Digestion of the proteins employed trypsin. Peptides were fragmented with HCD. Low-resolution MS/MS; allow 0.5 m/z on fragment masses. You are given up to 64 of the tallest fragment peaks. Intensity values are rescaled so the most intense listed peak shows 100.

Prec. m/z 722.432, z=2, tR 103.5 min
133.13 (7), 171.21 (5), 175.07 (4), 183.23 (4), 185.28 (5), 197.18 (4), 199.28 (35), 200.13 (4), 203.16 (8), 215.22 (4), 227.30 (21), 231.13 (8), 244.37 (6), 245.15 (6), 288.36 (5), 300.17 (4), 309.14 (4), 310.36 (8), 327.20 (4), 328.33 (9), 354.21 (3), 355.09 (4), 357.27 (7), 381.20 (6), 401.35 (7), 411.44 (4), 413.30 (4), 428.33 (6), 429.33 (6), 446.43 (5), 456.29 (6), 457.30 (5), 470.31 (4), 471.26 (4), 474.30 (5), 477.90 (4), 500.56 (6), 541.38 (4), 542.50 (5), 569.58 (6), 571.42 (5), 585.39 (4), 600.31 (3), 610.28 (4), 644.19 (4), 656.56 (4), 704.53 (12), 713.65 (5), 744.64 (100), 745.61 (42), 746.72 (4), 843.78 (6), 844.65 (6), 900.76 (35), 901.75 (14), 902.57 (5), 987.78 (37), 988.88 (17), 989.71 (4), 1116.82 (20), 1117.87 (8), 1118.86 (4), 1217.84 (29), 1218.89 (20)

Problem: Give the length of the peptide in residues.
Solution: 13 residues.

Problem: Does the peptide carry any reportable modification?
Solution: No modifications to list.

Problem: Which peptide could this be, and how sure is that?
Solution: {"LLTESGVPFVLLR": "very strong, 99%"}

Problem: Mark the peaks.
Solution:
- 199.28: a2
- 227.30: b2
- 288.36: y2
- 310.36: b3-18
- 328.33: b3
- 401.35: y3
- 429.33: a4
- 500.56: y4
- 713.65: precursor-18^2+
- 744.64: y6
- 745.61: y6 M+1
- 843.78: y7
- 900.76: y8
- 901.75: y8 M+1
- 987.78: y9
- 988.88: y9 M+1
- 1116.82: y10
- 1117.87: y10 M+1
- 1217.84: y11
- 1218.89: y11 M+1

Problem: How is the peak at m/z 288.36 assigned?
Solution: Ion: y2. m/z: 288.36. Corresponds to the last 2 residues (LR), charge 1+.

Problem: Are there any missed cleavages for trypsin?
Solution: None were missed.

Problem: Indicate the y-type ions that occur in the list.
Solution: y2, y3, y4, y6, y7, y8, y9, y10 and y11.